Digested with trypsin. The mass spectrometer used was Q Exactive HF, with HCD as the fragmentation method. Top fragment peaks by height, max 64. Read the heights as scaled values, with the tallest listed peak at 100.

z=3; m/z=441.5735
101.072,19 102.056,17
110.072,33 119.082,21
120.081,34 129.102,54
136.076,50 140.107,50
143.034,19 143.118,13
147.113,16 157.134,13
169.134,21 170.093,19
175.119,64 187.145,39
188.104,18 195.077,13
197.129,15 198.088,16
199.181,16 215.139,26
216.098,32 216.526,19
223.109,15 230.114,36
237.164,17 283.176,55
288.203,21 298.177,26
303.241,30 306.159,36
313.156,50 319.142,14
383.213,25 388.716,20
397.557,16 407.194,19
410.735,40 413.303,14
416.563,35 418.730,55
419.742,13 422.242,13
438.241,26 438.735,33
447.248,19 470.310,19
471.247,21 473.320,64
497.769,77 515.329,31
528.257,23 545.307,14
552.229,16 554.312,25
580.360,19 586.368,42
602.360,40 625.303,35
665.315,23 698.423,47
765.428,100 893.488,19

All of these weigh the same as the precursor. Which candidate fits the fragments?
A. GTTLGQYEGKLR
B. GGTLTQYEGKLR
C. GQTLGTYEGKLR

B (GGTLTQYEGKLR). Looking at matched b and y ions, we get 9 for A, 12 for B and 7 for C.

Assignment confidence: 99%
Peak identities: 765.428 -> y6+ | 497.769 -> y8++ | 175.119 -> y1+ | 473.320 -> y4+ | 136.076 -> immonium Y | 602.360 -> y5+ | 438.735 -> y7-NH3++ | 216.098 -> b3+ | 438.241 -> y7-H2O++ | 383.213 -> y6++ | 554.312 -> y9++ | 288.203 -> y2+ | 447.248 -> y7++ | 893.488 -> y7+ | 101.072 -> immonium Q | 188.104 -> a3+ | 102.056 -> immonium E | 237.164 -> y4++ | 198.088 -> b3-H2O+ | 545.307 -> y9-H2O++